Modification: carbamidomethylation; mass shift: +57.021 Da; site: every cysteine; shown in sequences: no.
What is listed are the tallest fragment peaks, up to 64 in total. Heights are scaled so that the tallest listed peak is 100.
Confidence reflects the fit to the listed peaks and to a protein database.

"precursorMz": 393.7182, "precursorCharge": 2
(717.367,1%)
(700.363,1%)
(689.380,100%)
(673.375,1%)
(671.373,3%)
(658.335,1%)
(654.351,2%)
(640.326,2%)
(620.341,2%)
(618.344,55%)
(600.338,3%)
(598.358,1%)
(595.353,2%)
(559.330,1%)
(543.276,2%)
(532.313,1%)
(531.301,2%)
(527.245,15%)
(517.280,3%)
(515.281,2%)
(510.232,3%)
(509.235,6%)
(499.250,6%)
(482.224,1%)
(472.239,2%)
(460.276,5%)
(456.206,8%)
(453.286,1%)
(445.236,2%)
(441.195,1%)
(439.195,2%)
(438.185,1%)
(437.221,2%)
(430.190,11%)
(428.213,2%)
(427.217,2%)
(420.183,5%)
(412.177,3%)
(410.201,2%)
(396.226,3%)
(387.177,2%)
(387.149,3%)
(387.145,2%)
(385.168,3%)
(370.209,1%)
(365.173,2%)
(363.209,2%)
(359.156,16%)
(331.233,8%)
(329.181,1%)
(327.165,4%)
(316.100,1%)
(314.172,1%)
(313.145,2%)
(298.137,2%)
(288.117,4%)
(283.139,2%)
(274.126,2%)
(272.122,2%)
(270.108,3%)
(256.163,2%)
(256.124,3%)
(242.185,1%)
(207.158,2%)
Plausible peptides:
* PASAEAIK, probability 0.99
Formula: C34H59N9O12
Calculated mass: 785.4283 Da
Backbone bonds with an ion: 6 of 7
Protein's organism: Mycobacterium phage
Neutral mass: 785.422 Da
Order not fixed by the main ion series: S3-A4
Assignments:
y7: 689.38
y6: 618.34
internal-ASAE: 359.16
b6: 527.25
b5: 456.21
y3: 331.23
a6: 499.25
b6-H2O: 509.24
y4: 460.28
b4: 327.17
internal-SAE: 288.12
internal-SAE-H2O: 270.11
y7-H2O: 671.37
y6-H2O: 600.34
b7: 640.33
a5: 428.21
internal-AEA: 272.12
internal-EAI: 314.17
y2-H2O: 242.19

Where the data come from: The sample derives from Mycobacterium phage Bxb1. Sample conditions: material: purified phage particles; extract: SDS lysate, S-trap tryptic digest. The peptides come from proteins digested with trypsin. Data acquired on timsTOF Pro 2.